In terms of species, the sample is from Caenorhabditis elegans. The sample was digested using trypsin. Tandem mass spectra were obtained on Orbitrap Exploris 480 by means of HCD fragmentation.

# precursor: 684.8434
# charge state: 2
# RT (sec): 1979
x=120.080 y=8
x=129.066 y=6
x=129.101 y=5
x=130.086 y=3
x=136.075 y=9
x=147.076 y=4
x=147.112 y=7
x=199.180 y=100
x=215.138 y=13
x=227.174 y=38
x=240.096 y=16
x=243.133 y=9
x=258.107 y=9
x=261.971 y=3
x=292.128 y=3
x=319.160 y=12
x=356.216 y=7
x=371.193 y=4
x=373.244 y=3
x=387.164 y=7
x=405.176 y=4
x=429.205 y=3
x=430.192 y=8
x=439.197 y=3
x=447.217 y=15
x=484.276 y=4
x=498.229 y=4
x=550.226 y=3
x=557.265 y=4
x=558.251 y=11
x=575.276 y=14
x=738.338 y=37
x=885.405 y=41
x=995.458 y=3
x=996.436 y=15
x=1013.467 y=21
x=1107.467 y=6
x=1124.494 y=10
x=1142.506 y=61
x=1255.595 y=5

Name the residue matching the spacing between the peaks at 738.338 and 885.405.
The step is 147.067; phenylalanine (F) has residue mass 147.068 and matches it.

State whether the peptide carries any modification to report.
No, there is none to report.

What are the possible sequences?
LIEQFYQQGDK
Chance of being right: 99%

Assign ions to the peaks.
Imm-F (120.080); y1-18 (129.101); y1-17 (130.086); Imm-Y (136.075); y1 (147.112); a2 (199.180); int(IE-28) (215.138); b2 (227.174); int(EQ-18) (240.096); int(IE) (243.133); int(EQ) (258.107); int(YQ) (292.128); y3 (319.160); b3 (356.216); int(IEQ) (371.193); int(EQF-18) (387.164); int(EQF) (405.176); y4-18 (429.205); y4-17 (430.192); int(QFY) (439.197); y4 (447.217); b4 (484.276); y8-18(2+) (498.229); y5-18 (557.265); y5-17 (558.251); y5 (575.276); y6 (738.338); y7 (885.405); y8-18 (995.458); y8-17 (996.436); y8 (1013.467); y9-18 (1124.494); y9 (1142.506); y10 (1255.595)